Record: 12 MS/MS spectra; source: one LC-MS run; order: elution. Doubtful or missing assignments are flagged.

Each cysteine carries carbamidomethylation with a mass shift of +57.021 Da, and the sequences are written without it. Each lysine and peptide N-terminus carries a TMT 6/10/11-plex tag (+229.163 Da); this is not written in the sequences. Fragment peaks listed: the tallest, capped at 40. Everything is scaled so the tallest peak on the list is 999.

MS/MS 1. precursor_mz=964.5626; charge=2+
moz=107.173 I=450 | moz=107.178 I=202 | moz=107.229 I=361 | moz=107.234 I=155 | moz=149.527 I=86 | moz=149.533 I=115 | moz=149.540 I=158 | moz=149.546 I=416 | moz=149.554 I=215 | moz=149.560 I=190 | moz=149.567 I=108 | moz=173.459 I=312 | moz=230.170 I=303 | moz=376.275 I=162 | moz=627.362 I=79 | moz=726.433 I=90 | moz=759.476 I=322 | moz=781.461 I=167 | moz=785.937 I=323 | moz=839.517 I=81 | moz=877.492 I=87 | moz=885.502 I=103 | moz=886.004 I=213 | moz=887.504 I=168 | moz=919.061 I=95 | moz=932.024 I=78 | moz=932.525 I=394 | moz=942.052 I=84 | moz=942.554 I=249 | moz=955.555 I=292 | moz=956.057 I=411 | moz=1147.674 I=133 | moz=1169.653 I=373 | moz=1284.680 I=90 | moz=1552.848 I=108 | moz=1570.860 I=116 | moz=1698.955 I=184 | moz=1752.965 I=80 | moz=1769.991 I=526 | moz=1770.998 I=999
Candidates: unidentified

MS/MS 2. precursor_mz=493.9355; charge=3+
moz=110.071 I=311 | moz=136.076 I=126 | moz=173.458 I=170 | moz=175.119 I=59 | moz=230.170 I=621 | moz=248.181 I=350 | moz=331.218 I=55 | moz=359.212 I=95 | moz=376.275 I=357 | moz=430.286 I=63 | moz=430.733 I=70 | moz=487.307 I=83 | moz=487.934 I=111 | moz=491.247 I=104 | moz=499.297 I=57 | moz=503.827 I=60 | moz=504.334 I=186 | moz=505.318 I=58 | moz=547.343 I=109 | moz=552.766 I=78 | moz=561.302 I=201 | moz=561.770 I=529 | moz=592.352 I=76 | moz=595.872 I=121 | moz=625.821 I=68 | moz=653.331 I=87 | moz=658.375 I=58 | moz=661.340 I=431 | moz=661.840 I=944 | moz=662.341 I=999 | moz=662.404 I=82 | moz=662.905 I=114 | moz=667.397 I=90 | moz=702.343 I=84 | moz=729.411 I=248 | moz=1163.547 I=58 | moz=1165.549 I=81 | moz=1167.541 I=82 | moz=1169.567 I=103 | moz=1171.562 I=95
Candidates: no reliable match

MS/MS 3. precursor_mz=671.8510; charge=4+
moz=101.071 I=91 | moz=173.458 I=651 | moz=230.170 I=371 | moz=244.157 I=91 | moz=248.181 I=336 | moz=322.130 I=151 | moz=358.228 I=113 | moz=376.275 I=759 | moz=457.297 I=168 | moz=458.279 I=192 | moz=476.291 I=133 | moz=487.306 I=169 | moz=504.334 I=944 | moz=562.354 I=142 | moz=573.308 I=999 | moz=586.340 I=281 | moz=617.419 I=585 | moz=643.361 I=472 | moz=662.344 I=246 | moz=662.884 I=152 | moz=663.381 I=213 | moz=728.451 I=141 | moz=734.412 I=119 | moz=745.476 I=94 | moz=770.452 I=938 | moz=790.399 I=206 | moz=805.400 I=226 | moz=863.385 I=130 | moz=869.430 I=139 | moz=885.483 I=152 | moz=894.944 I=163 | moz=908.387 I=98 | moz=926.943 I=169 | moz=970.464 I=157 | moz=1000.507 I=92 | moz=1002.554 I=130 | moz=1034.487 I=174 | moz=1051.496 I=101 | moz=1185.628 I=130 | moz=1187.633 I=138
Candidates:
1. QVEGM[+15.9949]EDW[+31.9898]KQDSQLQK (0.85)
Monoisotopic mass: 2683.3732 Da; Matched intensity: 48%; Protein: Zinc-alpha-2-glycoprotein (AZGP1, P25311); Location: 76-91; Species: Homo sapiens; Order not fixed by the main ion series: E6-K9
Peak identities: 101.07 Q immonium | 230.17 whole tag | 244.16 y(2)-17^2 | 358.23 b(1) | 376.28 y(1) | 457.30 b(2) | 487.31 y(2)-17 | 504.33 y(2) | 586.34 b(3) | 617.42 y(3) | 643.36 b(4) | 728.45 y(4)-17 | 745.48 y(4) | 790.40 b(5) | 805.40 b(9)^2 | 869.43 b(10)^2 | 926.94 b(11)^2 | 970.46 b(12)^2

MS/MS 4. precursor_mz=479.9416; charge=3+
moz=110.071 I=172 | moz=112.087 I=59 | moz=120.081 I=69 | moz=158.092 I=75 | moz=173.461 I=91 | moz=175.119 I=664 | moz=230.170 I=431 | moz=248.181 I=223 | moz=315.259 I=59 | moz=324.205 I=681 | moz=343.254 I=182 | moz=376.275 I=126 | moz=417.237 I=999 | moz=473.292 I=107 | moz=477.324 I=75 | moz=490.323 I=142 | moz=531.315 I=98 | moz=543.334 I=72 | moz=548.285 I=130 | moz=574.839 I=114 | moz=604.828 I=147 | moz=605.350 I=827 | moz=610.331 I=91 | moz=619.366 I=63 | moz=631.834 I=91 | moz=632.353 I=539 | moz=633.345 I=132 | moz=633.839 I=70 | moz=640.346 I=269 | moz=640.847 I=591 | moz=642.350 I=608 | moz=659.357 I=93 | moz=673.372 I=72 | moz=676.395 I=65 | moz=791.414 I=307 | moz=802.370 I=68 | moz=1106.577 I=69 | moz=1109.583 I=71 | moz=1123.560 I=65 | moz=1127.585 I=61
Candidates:
1. LFDAN[+0.9840]KDR (0.99)
Monoisotopic mass: 1436.8029 Da; Matched intensity: 62%; Protein: Glucose-6-phosphate isomerase (GPI, P06744); Location: 29-36; Species: Homo sapiens; Order not fixed by the main ion series: A4-N5
Peak identities: 112.09 R-17 immonium | 120.08 F immonium | 158.09 y(1)-17 | 175.12 y(1) | 230.17 whole tag | 315.26 a(1) | 324.21 y(3)^2 | 343.25 b(1) | 417.24 y(5)^2 | 473.29 internal N[+0.9840]K | 490.32 b(2) | 548.29 y(7)^2 | 574.84 b(6)^2 | 605.35 b(3) | 632.35 b(7)^2 | 659.36 internal DAN[+0.9840]K | 791.41 b(5)

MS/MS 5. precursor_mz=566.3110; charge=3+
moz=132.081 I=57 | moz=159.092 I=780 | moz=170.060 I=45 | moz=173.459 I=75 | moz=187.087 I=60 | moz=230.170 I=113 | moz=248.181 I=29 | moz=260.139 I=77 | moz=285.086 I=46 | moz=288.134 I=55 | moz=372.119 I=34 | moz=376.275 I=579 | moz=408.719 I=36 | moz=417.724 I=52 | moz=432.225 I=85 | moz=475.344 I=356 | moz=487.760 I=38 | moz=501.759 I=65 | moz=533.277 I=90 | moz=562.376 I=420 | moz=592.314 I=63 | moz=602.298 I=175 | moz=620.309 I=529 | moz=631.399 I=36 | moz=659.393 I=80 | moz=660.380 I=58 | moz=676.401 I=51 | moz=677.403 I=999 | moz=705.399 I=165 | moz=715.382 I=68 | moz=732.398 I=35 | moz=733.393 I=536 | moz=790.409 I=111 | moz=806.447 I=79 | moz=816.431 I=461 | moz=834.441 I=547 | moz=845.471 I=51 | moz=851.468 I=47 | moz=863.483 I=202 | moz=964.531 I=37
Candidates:
1. SDTSLTWN[+0.9840]SVK (0.99)
Monoisotopic mass: 1695.9085 Da; Matched intensity: 89%; Protein: Lactotransferrin (LTF, P02788); Location: 463-473; Species: Homo sapiens; Order not fixed by the main ion series: S1-D2
Peak identities: 159.09 W immonium | 230.17 whole tag | 260.14 internal TW-28 | 288.13 internal TW | 376.28 y(1) | 432.23 b(2) | 475.34 y(2) | 533.28 b(3) | 562.38 y(3) | 592.31 a(4) | 602.30 b(4)-18 | 620.31 b(4) | 659.39 y(4)-18 | 660.38 y(4)-17 | 677.40 y(4) | 705.40 a(5) | 715.38 b(5)-18 | 733.39 b(5) | 806.45 a(6) | 816.43 b(6)-18 | 834.44 b(6) | 845.47 y(5)-18 | 863.48 y(5) | 964.53 y(6)

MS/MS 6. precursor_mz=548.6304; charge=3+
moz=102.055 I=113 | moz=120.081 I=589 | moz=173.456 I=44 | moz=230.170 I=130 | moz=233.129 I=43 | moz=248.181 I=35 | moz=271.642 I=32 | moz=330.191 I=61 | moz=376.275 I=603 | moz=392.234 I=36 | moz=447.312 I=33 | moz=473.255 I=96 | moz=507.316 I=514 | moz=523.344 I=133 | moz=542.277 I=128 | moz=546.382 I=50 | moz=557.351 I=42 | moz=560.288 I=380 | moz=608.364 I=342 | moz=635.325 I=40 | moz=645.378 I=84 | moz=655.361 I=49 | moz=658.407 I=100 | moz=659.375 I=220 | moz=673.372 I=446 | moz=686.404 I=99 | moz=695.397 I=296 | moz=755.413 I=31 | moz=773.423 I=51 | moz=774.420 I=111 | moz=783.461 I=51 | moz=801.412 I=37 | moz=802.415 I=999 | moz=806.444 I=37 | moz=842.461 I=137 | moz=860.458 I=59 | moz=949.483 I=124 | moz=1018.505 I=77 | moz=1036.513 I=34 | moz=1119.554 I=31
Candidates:
1. N[+0.9840]QSLEFSTMK (0.90)
2. NQ[+0.9840]SLEFSTMK (0.10)
The site of the modification is ambiguous.
Monoisotopic mass: 1642.8642 Da; Matched intensity: 81%; Protein: A-kinase anchor protein 4 (AKAP4, Q5JQC9); Location: 462-471; Species: Homo sapiens; Order not fixed by the main ion series: N1-Q2
Peak identities, assuming the first: 102.06 E immonium | 120.08 F immonium | 230.17 whole tag | 376.28 y(1) | 473.26 b(2) | 507.32 y(2) | 542.28 b(3)-18 | 560.29 b(3) | 608.36 y(3) | 645.38 a(4) | 655.36 b(4)-18 | 673.37 b(4) | 695.40 y(4) | 774.42 a(5) | 802.42 b(5) | 842.46 y(5) | 949.48 b(6) | 1018.51 b(7)-18 | 1036.51 b(7) | 1119.55 b(8)-18

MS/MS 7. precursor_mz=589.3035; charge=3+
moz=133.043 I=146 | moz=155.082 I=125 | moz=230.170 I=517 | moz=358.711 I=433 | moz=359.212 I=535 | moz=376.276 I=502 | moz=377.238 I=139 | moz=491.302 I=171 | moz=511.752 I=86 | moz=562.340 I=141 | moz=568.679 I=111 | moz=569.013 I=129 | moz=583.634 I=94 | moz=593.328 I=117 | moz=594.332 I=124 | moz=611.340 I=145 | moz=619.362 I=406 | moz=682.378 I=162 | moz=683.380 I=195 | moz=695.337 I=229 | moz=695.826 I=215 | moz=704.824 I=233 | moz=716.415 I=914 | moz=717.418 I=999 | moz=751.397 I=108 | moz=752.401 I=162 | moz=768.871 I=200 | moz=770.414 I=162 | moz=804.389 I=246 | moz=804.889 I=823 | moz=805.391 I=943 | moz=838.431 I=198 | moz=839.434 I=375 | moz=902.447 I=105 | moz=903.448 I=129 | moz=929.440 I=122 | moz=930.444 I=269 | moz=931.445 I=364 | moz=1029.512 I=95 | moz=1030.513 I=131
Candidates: unknown

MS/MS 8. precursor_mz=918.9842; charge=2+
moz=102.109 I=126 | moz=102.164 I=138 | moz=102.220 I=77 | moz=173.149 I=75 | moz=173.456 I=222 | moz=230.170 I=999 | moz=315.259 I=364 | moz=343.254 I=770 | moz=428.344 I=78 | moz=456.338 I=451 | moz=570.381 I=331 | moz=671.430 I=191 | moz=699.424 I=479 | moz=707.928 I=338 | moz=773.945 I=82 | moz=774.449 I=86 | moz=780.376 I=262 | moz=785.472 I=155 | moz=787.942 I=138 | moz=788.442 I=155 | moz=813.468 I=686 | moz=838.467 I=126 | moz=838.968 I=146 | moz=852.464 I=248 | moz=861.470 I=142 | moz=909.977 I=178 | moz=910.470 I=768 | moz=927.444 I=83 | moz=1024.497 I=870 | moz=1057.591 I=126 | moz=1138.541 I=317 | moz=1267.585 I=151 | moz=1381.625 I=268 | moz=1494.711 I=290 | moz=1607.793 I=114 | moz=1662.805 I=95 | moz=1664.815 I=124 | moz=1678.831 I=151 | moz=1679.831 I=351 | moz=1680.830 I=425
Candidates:
1. LLNENPFKCED (0.99)
Monoisotopic mass: 1835.9493 Da; Matched intensity: 78%; Protein: A-kinase anchor protein 4 (AKAP4, Q5JQC9); Location: 637-647; Species: Homo sapiens; Specificity: one end was not made by the enzyme; Order not fixed by the main ion series: none
Peak identities: 230.17 whole tag | 315.26 a(1) | 343.25 b(1) | 428.34 a(2) | 456.34 b(2) | 570.38 b(3) | 671.43 a(4) | 699.42 b(4) | 707.93 b(8)^2 | 780.38 y(4) | 785.47 a(5) | 787.94 b(9)^2 | 788.44 b(9)^2 M+1 | 813.47 b(5) | 852.46 b(10)^2 | 909.98 prec-18^2 | 910.47 prec-17^2 | 927.44 y(5) | 1024.50 y(6) | 1057.59 b(7) | 1138.54 y(7) | 1267.59 y(8) | 1381.63 y(9) | 1494.71 y(10)

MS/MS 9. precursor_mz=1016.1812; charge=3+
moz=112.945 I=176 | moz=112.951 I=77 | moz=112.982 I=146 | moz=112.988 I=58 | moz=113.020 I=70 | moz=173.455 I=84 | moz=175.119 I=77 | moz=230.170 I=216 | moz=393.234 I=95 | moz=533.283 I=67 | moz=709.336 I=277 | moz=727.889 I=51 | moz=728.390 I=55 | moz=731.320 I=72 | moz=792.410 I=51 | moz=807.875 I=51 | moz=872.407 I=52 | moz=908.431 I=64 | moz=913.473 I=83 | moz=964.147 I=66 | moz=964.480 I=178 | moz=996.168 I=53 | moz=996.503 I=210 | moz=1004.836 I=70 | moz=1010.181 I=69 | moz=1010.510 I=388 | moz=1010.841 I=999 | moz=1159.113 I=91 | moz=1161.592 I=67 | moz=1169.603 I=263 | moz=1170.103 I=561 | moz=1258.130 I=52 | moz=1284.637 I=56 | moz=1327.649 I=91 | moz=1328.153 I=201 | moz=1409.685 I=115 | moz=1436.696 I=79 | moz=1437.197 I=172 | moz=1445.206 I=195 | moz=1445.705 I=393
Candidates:
1. YSNDGAALAELEEQAASANKPNFR plus a sodium ion in place of a proton (+21.982 Da), site not determined (0.40)
Peak identities: 175.12 y(1) | 230.17 whole tag | 393.23 b(1) | 533.28 y(4) | 709.34 b(4) | 792.41 y(12)^2 | 908.43 b(7) | 913.47 y(14)^2 | 1010.18 prec-18^3 | 1010.51 prec-17^3 | 1010.84 prec-17^3 M+1 | 1169.60 y(20)^2 | 1170.10 y(20)^2 M+1 | 1327.65 y(23)^2 | 1328.15 y(23)^2 M+1 | 1445.71 b(12)-18

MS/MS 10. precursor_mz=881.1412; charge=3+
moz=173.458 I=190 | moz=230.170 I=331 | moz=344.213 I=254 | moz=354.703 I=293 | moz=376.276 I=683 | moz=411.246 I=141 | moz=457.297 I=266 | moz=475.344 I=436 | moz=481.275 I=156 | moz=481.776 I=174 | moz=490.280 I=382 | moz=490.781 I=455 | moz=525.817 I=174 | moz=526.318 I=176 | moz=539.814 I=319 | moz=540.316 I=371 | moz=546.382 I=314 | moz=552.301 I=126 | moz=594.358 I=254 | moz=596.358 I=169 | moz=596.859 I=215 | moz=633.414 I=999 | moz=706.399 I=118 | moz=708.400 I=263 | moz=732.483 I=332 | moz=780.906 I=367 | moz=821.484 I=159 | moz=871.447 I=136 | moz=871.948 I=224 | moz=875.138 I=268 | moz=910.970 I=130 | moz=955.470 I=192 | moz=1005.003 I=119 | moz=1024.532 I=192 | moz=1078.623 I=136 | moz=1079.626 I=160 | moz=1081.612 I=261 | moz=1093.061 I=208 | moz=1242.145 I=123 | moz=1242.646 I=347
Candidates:
1. NLHNITGVLMTDSDFVSAVK, carrying a sodium ion in place of a proton (+21.982 Da) at an undetermined site (0.90)
Protein: A-kinase anchor protein 4 (AKAP4, Q5JQC9); Location: 389-408; Species: Homo sapiens
Peak identities: 230.17 whole tag | 344.21 b(1) | 354.70 b(4)^2 | 376.28 y(1) | 411.25 b(5)^2 | 457.30 b(2) | 475.34 y(2) | 481.28 b(7)-18^2 | 481.78 b(7)-18^2 M+1 | 490.28 b(7)^2 | 490.78 b(7)^2 M+1 | 539.81 b(8)^2 | 540.32 b(8)^2 M+1 | 546.38 y(3) | 594.36 b(3) | 596.36 b(9)^2 | 596.86 b(9)^2 M+1 | 633.41 y(4) | 708.40 b(4) | 732.48 y(5) | 780.91 b(12)^2 | 821.48 b(5) | 875.14 prec-18^3 | 910.97 y(15)^2 | 955.47 b(15)^2 | 1005.00 b(16)^2 | 1024.53 y(17)^2 | 1078.62 b(8) | 1079.63 b(8) M+1 | 1081.61 y(8) | 1093.06 y(18)^2

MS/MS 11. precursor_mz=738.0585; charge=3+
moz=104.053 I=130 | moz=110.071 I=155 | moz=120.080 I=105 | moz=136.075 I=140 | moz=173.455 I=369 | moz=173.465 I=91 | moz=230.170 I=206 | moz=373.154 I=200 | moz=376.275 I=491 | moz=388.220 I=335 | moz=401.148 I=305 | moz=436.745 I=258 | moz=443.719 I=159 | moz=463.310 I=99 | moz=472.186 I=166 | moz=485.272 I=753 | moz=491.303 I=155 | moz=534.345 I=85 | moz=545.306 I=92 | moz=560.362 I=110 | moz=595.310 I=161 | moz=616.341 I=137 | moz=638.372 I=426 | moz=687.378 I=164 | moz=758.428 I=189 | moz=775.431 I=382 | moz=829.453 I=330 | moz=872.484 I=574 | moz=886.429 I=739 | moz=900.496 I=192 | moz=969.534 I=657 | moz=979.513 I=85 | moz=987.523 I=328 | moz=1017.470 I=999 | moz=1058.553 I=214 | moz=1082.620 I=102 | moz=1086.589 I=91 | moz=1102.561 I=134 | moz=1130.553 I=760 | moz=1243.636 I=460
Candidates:
1. FW[+31.9898]YQMILPPHFDK (0.90)
Monoisotopic mass: 2211.1593 Da; Matched intensity: 70%; Protein: Dipeptidyl peptidase 4 (DPP4, P27487); Location: 524-536; Species: Homo sapiens; Order not fixed by the main ion series: F1-W2, Y3-Q4
Peak identities: 104.05 M immonium | 110.07 H immonium | 120.08 F immonium | 136.08 Y immonium | 230.17 whole tag | 376.28 y(1) | 388.22 y(4)^2 | 436.75 y(5)^2 | 485.27 y(6)^2 | 491.30 y(2) | 595.31 b(2) | 638.37 y(3) | 775.43 y(4) | 872.48 y(5) | 886.43 b(4) | 969.53 y(6) | 1017.47 b(5) | 1082.62 y(7) | 1102.56 a(6) | 1130.55 b(6) | 1243.64 b(7)

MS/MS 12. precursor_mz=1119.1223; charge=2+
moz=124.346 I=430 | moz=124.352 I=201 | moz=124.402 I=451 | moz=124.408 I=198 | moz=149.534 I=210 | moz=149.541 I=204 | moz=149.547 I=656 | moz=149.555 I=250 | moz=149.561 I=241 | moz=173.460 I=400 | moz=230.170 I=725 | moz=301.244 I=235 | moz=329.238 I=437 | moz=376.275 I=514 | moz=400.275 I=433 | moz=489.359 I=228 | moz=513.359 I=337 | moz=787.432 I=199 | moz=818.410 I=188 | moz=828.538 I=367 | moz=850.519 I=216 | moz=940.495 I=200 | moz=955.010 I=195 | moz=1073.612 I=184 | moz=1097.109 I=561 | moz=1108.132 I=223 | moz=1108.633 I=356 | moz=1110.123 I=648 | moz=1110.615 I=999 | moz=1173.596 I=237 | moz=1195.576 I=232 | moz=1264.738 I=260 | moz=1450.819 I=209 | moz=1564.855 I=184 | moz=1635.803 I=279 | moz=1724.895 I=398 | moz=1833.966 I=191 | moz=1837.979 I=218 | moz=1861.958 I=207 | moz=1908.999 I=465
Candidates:
1. VALCNWAELTPELLK, carrying a sodium ion in place of a proton (+21.982 Da) at an undetermined site (0.90)
Protein: Ropporin-1B (ROPN1B, Q9BZX4); Location: 59-73; Species: Homo sapiens
Peak identities: 230.17 whole tag | 301.24 a(1) | 329.24 b(1) | 376.28 y(1) | 400.28 b(2) | 489.36 y(2) | 513.36 b(3) | 787.43 b(5) | 850.52 y(5) | 955.01 y(14)^2 | 1110.12 prec-18^2 | 1110.62 prec-17^2 | 1173.60 b(8) | 1264.74 y(9) | 1450.82 y(10) | 1564.86 y(11) | 1635.80 b(12) | 1724.90 y(12) | 1833.97 a(14) | 1837.98 y(13) | 1861.96 b(14) | 1909.00 y(14)

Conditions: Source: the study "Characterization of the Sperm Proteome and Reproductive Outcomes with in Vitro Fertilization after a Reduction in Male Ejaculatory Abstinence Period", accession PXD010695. The sample was sourced from Homo sapiens. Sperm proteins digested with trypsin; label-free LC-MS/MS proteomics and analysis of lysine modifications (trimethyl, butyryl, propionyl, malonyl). Proteins were proteolysed with trypsin. Note that the data were acquired on Orbitrap Fusion with HCD fragmentation.